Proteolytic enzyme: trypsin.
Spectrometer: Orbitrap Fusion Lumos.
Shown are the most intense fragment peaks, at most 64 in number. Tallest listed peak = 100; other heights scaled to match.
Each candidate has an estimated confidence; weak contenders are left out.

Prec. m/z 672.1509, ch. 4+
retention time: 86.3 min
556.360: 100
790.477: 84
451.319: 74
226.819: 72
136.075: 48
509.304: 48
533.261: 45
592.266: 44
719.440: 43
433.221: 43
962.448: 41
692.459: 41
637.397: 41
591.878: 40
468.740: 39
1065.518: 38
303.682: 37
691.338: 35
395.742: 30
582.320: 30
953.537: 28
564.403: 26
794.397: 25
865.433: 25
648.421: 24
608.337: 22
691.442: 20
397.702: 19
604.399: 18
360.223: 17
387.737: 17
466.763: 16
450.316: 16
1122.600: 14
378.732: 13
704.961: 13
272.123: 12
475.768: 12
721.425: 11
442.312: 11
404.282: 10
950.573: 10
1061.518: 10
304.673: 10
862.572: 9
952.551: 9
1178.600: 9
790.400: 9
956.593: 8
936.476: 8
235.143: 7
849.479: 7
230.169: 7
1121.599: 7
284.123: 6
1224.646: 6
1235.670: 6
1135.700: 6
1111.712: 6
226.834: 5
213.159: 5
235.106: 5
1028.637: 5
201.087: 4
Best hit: (tmtpro)-NYPDAAELVLLAPMK(tmtpro)K(tmtpro) (confidence 99%)
Modifications: a TMTpro tag on the N-terminus, a TMTpro tag on K15 and a TMTpro tag on K16
Explained intensity: 31%
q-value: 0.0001
Order not shown by the fragments: N1-Y2, P3-D4, P13-M14
Peaks accounted for: y4²⁺ 556.360, y1 451.319, immonium Y 136.075, y5²⁺ 591.878, b7 1065.518, b2 582.320, b4 794.397, b5 865.433, y6²⁺ 648.421, y7²⁺ 704.961, int(AAE) 272.123, y2²⁺ 442.312, b8 1178.600, b6 936.476, int(PDA) 284.123, y4 1111.712
Likely also present: (tmtpro)-VVTSTQSDIYSATVAGIGALK(tmtpro) (4+), giving y2 564.403, b3 604.399, y4 692.459, y6 862.572, b8 1122.600, b9 1235.670